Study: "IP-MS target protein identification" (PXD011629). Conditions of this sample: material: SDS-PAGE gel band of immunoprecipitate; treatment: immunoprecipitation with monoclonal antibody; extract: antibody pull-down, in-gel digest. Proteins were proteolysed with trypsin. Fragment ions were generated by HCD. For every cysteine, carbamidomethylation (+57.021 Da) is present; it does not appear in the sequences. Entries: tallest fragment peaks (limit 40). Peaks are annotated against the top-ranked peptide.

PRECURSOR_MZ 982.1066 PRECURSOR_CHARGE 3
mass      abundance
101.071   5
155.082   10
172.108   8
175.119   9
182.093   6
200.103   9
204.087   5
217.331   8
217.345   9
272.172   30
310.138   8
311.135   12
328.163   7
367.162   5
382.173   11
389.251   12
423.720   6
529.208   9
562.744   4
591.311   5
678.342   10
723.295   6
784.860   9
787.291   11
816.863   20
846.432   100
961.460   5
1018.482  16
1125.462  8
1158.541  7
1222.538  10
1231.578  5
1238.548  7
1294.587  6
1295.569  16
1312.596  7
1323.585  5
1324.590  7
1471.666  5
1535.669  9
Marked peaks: 101.071 [a(1)]; 155.082 [int(GP)]; 172.108 [a(2)]; 175.119 [y(1)]; 182.093 [b(2)-H2O]; 200.103 [b(2)]; 310.138 [int(PPD)]; 311.135 [b(3)-NH3]; 328.163 [b(3)]; 367.162 [int(GPPD)]; 382.173 [b(4)-NH3]; 389.251 [y(3)]; 423.720 [y(8)²⁺]; 529.208 [b(5)-NH3]; 562.744 [b(11)-H2O²⁺]; 591.311 [y(5)]; 678.342 [y(6)]; 784.860 [y(16)-CH4SO²⁺]; 816.863 [y(16)²⁺]; 846.432 [y(8)]; 961.460 [y(9)]; 1018.482 [y(10)]; 1125.462 [b(11)-NH3]; 1158.541 [y(12)-CH4SO]; 1222.538 [y(12)]; 1238.548 [b(12)-NH3]; 1294.587 [b(13)-H2O]; 1295.569 [b(13)-NH3]; 1312.596 [b(13)]; 1323.585 [y(13)]; 1324.590 [y(13) isotope]; 1471.666 [y(15)-CH4SO]; 1535.669 [y(15)]
Match: QAQAM(ox)LSSHGDLGPPDTGM(ox)GDPASSDLTR
Reliability: highly likely
Calculated mass: 2943.2975 Da
Mass error: +0.2 ppm
Backbone bonds with an ion: 13 of 28
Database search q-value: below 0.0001
From protein: Transcriptional-regulating factor 1 (TRERF1, Q96PN7)
Residues: 415-443